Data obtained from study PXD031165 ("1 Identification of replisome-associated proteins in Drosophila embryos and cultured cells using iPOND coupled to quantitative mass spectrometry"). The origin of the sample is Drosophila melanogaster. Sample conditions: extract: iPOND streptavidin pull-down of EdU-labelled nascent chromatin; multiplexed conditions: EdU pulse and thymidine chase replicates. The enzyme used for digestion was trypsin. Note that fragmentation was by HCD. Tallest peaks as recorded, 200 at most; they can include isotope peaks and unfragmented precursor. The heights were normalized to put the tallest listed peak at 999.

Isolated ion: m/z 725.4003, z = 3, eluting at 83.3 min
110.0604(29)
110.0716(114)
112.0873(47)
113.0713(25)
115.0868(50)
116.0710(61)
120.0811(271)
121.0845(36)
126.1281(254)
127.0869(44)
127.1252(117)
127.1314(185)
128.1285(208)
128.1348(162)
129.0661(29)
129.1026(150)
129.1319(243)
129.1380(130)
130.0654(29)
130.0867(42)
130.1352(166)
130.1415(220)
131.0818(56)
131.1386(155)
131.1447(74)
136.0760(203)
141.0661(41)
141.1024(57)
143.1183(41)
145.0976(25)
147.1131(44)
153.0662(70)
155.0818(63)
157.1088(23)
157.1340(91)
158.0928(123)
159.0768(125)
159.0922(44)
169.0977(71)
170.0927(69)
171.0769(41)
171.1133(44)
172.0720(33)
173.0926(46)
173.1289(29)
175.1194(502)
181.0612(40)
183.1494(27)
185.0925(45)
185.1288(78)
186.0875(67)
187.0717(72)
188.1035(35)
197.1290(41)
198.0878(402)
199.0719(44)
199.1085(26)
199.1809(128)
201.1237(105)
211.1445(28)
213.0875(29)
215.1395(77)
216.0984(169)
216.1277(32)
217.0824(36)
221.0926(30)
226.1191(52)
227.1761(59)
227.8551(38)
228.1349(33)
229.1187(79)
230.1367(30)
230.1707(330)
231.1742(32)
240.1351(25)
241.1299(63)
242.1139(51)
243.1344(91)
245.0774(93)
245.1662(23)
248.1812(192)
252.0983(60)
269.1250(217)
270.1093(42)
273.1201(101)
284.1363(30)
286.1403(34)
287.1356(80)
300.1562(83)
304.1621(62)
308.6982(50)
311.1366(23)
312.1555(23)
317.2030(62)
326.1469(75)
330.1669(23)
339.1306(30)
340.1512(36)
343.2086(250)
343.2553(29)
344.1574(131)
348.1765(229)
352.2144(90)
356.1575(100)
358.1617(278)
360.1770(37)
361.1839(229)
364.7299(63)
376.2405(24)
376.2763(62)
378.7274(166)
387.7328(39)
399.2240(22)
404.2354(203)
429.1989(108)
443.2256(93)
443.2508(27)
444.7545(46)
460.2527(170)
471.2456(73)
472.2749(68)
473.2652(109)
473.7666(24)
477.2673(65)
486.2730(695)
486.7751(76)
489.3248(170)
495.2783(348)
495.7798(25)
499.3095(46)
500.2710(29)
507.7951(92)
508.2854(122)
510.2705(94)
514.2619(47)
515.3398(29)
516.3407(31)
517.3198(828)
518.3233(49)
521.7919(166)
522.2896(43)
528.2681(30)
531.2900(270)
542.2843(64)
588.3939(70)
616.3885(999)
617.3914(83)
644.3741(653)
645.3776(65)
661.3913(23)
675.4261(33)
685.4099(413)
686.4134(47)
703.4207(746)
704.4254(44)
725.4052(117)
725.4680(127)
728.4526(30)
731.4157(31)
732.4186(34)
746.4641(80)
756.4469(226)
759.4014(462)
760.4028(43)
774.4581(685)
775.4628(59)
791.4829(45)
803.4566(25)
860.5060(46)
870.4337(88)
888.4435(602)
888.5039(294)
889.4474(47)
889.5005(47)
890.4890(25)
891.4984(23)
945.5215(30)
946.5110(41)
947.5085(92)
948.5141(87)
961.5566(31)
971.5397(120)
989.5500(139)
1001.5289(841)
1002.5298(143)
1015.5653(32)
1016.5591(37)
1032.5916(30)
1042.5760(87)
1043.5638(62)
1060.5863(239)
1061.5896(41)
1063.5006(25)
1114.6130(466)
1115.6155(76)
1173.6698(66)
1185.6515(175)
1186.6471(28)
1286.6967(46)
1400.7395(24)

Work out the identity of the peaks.
112.0873 immonium R-17 | 126.1281 reporter | 127.1252 reporter | 127.1314 reporter | 128.1285 reporter | 128.1348 reporter | 129.1319 reporter | 129.1380 reporter | 130.1352 reporter | 130.1415 reporter | 131.0818 int. SA-28 | 131.1386 reporter | 131.1447 reporter | 141.0661 int. SA-18 | 143.1183 int. AV-28 | 145.0976 int. TA-28 | 155.0818 int. TA-18 | 157.1088 y1-18 | 157.1340 int. AI-28 | 158.0928 y1-17 | 159.0768 int. SA | 171.1133 int. AV | 173.0926 int. TA | 173.1289 int. SI-28 | 175.1194 y1 | 185.1288 int. AI | 186.0875 int. AN | 187.0717 int. GE | 188.1035 int. NT-28 | 198.0878 int. NT-18 | 199.1809 int. II-28 | 201.1237 int. SI | 215.1395 int. IE-28 | 216.0984 int. NT | 217.0824 int. ED-28 | 227.1761 int. II | 228.1349 int. AVG | 229.1187 int. DI | 230.1707 tag ion | 231.1742 tag ion iso1 | 243.1344 int. IE | 245.0774 int. ED | 273.1201 int. SAN | 286.1403 int. VGE | 287.1356 y2-17 | 300.1562 int. DIA | 304.1621 y2 | 317.2030 b1 | 340.1512 int. IED-18 | 344.1574 y3-17 | 358.1617 int. IED | 361.1839 y3 | 376.2405 a2 | 399.2240 int. DIAV | 404.2354 b2 | 429.1989 int. EDIA | 443.2256 y4-17 | 460.2527 y4 | 471.2456 int. IIED | 489.3248 a3 | 499.3095 b3-18 | 514.2619 y5-17 | 517.3198 b3 | 518.3233 b3 iso1 | 531.2900 y5 | 588.3939 a4 | 616.3885 b4 | 617.3914 b4 iso1 | 644.3741 y6 | 645.3776 y6 iso1 | 675.4261 a5 | 685.4099 b5-18 | 686.4134 b5-18 iso1 | 703.4207 b5 | 704.4254 b5 iso1 | 725.4052 precursor^3 | 746.4641 a6 | 756.4469 b6-18 | 759.4014 y7 | 760.4028 y7 iso1 | 774.4581 b6 | 775.4628 b6 iso1 | 860.5060 a7 | 870.4337 y8-18 | 888.4435 y8 | 888.5039 b7 | 889.4474 y8 iso1 | 889.5005 b7 iso1 | 961.5566 a8 | 971.5397 b8-18 | 989.5500 b8 | 1001.5289 y9 | 1002.5298 y9 iso1 | 1032.5916 a9 | 1042.5760 b9-18 | 1043.5638 b9-17 | 1060.5863 b9 | 1061.5896 b9 iso1 | 1114.6130 y10 | 1115.6155 y10 iso1 | 1173.6698 b10 | 1185.6515 y11 | 1186.6471 y11 iso1 | 1286.6967 y12 | 1400.7395 y13

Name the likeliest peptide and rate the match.
[TMT6plex]-SSIVSANTAIIEDIAVGER - secure, 99%

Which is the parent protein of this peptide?
Condensin complex subunit 1 (Cap-D2, Q9VAJ1), residues 751 to 769.

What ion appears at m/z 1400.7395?
The signal at m/z 1400.7395 is annotated y13: the last 13 residues (NTAIIEDIAVGER), charge 1+.

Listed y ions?
y1, y2, y3, y4, y5, y6, y7, y8, y9, y10, y11, y12 and y13.

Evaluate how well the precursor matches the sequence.
Calc. m/z 725.4004, error -0.1 ppm.